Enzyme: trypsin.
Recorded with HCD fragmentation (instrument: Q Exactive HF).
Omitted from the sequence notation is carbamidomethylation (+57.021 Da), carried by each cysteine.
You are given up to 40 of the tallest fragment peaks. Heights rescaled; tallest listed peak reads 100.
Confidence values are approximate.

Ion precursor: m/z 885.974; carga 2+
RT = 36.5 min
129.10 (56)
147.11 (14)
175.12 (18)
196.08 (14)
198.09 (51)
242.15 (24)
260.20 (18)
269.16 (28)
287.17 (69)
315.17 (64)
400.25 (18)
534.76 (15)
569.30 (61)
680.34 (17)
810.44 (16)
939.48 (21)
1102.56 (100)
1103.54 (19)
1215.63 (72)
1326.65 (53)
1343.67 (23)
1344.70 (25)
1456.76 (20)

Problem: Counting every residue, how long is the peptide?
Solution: The peptide is 16 residues long.

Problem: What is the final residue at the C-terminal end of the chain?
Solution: Lysine, i.e. K.

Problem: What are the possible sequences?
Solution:
1) GTGVIQLYEIQHGDLK [99%]

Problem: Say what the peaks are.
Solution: y1-H2O+ at 129.10 | y1+ at 147.11 | b3-H2O+ at 198.09 | int IQ at 242.15 | y2+ at 260.20 | a4+ at 287.17 | b4+ at 315.17 | y5+ at 569.30 | y6-NH3+ at 680.34 | y7+ at 810.44 | y8+ at 939.48 | y9+ at 1102.56 | y10+ at 1215.63 | y11-NH3+ at 1326.65 | y11+ at 1343.67 | y12+ at 1456.76

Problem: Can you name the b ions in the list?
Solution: b4.

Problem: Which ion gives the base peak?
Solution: Peak at m/z 1102.56, assigned y9+: the last 9 residues (YEIQHGDLK), charge 1+.

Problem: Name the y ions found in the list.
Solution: y1, y2, y5, y7, y8, y9, y10, y11 and y12.